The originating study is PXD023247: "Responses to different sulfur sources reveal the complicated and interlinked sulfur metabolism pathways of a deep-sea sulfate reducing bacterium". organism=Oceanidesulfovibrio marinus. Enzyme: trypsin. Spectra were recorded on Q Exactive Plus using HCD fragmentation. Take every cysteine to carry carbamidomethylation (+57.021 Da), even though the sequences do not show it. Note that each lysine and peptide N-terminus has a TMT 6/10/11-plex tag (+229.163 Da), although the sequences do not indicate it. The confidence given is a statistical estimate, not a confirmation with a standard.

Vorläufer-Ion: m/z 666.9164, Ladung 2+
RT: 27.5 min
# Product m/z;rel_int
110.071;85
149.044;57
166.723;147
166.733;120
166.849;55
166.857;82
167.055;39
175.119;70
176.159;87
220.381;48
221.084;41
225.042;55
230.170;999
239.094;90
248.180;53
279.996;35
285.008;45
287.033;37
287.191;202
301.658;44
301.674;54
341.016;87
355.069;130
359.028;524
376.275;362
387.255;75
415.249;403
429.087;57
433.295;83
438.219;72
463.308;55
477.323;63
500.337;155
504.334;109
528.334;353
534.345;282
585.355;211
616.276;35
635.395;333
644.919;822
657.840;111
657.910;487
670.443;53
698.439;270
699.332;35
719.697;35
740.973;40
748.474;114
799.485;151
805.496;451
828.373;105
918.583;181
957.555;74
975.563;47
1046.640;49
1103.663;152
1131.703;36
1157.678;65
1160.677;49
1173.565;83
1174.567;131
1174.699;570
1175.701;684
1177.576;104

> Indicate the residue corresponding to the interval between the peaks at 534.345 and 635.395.
Difference 101.050, in line with threonine (T) (residue mass 101.048).

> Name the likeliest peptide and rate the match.
GQLGLTGTK - 99%

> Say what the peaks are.
cleaved tag = 230.170 | b_1 = 287.191 | y_1 = 376.275 | a_2 = 387.255 | b_2 = 415.249 | y_2 = 477.323 | a_3 = 500.337 | b_3 = 528.334 | y_3 = 534.345 | b_4 = 585.355 | y_4 = 635.395 | p-H2O++ = 657.910 | a_5 = 670.443 | b_5 = 698.439 | y_5 = 748.474 | b_6 = 799.485 | y_6 = 805.496 | y_7 = 918.583 | b_8 = 957.555 | y_8 = 1046.640

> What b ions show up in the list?
b1, b2, b3, b4, b5, b6 and b8.

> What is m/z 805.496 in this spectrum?
The peak at m/z 805.496 belongs to y_6, i.e. the last 6 residues (GLTGTK), charge 1+.